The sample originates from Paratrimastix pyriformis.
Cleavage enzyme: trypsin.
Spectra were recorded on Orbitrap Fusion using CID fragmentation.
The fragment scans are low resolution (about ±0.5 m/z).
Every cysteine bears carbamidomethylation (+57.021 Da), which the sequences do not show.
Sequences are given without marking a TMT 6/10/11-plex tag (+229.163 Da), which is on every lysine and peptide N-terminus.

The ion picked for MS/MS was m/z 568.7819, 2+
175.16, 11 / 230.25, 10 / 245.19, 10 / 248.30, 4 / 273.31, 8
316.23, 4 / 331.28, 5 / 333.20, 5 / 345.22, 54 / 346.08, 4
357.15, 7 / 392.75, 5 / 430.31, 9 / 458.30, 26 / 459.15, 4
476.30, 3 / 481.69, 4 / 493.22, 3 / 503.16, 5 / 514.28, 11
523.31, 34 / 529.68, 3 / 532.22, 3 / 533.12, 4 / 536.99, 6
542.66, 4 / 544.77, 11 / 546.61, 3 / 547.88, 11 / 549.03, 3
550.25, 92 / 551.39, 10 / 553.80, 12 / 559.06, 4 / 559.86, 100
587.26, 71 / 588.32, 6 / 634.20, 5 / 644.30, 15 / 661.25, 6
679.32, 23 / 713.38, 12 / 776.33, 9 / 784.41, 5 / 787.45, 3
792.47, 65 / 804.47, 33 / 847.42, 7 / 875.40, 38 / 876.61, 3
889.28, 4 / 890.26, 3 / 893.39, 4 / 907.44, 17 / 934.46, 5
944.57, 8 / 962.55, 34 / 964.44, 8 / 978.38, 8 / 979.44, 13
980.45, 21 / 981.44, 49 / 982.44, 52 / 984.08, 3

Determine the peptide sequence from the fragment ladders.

The uncharged mass of the precursor at m/z 568.7819 (2+) is 1135.549 Da.

y ladder, read from the C-terminal end, beginning with water plus a proton (19.018):
y1 175.16: +156.14 = R
y3 333.20: +158.04 = a gap that could be A + S, or G + T
y4 493.22: +160.02 = C(+57.02)
y5 550.25: +57.03 = G
y6 679.32: +129.07 = E
y7 792.47: +113.15 = L/I
Between the last y ion and the whole peptide (MH+): 344.09 = D with the terminal +229.16

b ladder, read from the N-terminal end, beginning with a proton (1.007):
b1 345.22: +344.21 = D with the terminal +229.16
b2 458.30: +113.08 = L/I
b3 587.26: +128.96 = E
b4 644.30: +57.04 = G
b5 804.47: +160.17 = C(+57.02)
b6 875.40: +70.93 = A
b7 962.55: +87.15 = S
From the final b ion to the whole peptide (MH+ minus water): 156.00 = R

The sequence assigned to this spectrum is DLEGCASR, and its computed mass is 1135.549 Da. The masses do not tell L from I, so that choice is not read from the ladders.

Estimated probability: 99%
Peak assignments: 175.16 = y1, 245.19 = y2-NH3, 316.23 = y3-NH3, 333.20 = y3, 345.22 = b1, 430.31 = a2, 458.30 = b2, 459.15 = b2 iso1, 476.30 = y4-NH3, 493.22 = y4, 532.22 = y5-H2O, 550.25 = y5, 551.39 = y5 iso1, 559.86 = precursor-H2O++, 587.26 = b3, 588.32 = b3 iso1, 644.30 = b4, 661.25 = y6-H2O, 679.32 = y6, 792.47 = y7, 804.47 = b5, 847.42 = a6, 875.40 = b6, 934.46 = a7, 962.55 = b7